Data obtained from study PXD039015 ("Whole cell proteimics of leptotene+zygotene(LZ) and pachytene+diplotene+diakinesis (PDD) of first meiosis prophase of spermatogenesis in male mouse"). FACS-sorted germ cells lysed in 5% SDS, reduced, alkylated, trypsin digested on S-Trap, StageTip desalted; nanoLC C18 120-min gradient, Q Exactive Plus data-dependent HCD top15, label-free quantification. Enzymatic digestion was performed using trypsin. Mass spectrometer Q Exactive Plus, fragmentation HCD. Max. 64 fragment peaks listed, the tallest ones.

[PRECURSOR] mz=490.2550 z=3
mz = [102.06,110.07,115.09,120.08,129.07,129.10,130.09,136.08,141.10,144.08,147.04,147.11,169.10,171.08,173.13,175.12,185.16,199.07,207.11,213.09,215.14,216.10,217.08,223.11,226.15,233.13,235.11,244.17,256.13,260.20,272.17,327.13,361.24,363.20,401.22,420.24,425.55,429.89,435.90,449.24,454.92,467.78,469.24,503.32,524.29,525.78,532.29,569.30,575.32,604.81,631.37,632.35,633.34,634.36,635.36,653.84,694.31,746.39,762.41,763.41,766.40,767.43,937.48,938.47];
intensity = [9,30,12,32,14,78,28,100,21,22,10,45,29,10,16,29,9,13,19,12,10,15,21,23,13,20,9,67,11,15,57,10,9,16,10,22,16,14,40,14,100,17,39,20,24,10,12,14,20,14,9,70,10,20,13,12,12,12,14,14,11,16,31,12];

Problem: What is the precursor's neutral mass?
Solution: 1467.743 Da, from (m/z − 1.00728) × 3.

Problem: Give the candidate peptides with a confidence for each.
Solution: YPASLPDSHKEPK 0.99

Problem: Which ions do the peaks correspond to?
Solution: 102.06 -> immonium E, 110.07 -> immonium H, 129.10 -> y1-18, 130.09 -> y1-17, 136.08 -> immonium Y, 147.11 -> y1, 226.15 -> y2-18, 233.13 -> a2, 244.17 -> y2, 256.13 -> internal PAS, 363.20 -> y6^2+, 435.90 -> y12^3+, 469.24 -> y8^2+, 525.78 -> y9^2+, 569.30 -> y10^2+, 604.81 -> y11^2+, 694.31 -> internal PDSHKE, 937.48 -> y8